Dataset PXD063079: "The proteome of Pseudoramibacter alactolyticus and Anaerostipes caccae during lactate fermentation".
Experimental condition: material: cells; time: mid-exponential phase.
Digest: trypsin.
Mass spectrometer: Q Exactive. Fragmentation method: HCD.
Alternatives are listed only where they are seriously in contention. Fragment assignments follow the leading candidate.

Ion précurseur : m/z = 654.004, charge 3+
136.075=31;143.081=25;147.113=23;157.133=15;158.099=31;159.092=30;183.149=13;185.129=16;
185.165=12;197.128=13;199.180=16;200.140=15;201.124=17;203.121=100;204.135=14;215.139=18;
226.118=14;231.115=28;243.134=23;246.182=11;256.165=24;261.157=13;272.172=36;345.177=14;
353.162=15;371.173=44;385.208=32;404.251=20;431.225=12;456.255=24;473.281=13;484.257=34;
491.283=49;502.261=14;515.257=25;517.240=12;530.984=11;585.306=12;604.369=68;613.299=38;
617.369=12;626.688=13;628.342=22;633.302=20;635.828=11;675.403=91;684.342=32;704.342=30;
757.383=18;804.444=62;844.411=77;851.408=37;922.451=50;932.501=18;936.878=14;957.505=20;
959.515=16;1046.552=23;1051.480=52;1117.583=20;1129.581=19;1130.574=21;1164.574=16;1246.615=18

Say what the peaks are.
203.121 (a2), 675.403 (y7), 604.369 (y6), 804.444 (y8), 491.283 (y5), 371.173 (PSW internal), 613.299 (PSWLE internal), 484.257 (PSWL internal), 159.092 (imm. W), 231.115 (b2), 515.257 (y10-NH3++), 147.113 (y1), 1046.552 (y10), 1117.583 (y11), 404.251 (y4), 932.501 (y9), 1246.615 (y12), 353.162 (PSW-H2O internal), 345.177 (SGTV internal), 246.182 (y2)

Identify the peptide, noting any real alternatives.
MVPSWLEANQEALSGTVK
Est. probability: 99%